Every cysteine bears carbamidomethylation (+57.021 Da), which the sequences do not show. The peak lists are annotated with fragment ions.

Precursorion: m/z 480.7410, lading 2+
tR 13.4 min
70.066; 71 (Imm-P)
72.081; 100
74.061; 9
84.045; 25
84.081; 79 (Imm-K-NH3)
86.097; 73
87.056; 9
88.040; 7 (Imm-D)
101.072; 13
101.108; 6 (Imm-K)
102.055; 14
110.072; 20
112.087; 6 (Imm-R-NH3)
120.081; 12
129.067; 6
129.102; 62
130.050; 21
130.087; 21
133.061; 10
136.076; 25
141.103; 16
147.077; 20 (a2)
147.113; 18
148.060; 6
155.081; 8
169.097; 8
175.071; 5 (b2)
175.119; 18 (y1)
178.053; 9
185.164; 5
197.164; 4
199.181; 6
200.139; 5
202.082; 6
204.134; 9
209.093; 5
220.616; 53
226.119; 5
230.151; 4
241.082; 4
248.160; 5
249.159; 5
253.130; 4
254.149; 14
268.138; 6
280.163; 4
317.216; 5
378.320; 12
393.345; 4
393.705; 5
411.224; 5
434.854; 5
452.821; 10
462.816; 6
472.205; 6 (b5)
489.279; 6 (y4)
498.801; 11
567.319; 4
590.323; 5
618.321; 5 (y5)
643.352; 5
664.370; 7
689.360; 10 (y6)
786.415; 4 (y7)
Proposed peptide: SSPAT[Formyl]ADKR, probability 0.70; other, probability 0.30

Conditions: Digestion protease: trypsin. Acquisition: HCD on Q Exactive HF.